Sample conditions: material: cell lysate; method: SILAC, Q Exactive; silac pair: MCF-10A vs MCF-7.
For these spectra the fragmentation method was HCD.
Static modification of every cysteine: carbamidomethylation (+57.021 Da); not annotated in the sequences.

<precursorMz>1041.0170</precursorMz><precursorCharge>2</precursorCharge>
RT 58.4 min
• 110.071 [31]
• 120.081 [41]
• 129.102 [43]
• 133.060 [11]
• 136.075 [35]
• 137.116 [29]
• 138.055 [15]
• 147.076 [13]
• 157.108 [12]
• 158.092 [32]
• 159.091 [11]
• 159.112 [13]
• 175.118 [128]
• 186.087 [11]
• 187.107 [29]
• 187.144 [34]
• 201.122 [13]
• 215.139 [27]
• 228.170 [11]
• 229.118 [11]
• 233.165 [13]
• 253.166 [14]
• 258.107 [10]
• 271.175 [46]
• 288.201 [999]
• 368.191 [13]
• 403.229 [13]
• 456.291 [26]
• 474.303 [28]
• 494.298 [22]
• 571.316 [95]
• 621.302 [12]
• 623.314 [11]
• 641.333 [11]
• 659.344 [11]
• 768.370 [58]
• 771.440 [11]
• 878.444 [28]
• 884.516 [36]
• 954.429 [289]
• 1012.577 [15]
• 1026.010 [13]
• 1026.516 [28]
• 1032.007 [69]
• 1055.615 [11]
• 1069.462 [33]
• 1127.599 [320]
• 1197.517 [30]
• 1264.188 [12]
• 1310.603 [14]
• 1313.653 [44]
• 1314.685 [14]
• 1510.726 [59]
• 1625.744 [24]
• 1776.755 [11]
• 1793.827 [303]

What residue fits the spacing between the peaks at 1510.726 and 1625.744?
The two peaks differ by 115.018; this matches aspartate (D), residue mass 115.027.

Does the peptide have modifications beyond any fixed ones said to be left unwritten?
Negative.

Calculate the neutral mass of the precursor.
Multiplying (m/z − 1.00728) by 2 gives a neutral mass of 2080.019 Da.

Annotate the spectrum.
120.081 Imm-F, 157.108 y1-18, 158.092 y1-17, 159.112 a2, 175.118 y1, 187.107 b2, 201.122 internal SL, 229.118 internal DL, 271.175 y2-17, 288.201 y2, 403.229 y3, 456.291 b4, 571.316 b5, 621.302 y5, 641.333 b6-17, 768.370 y6, 771.440 b7, 884.516 b8, 954.429 y8, 1012.577 b9, 1032.007 prec-18^2, 1069.462 y9, 1127.599 b10, 1197.517 y10, 1310.603 y11, 1313.653 b12, 1510.726 y13, 1625.744 y14, 1793.827 b16

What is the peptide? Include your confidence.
{"SVIRDSLLQDGEFSMDLR": "99%"}

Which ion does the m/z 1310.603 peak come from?
The identity of the m/z 1310.603 peak is y11: the last 11 residues (LQDGEFSMDLR), charge 1+.

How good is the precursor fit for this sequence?
The mass error is -3.1 ppm, as the calculated m/z is 1041.0202.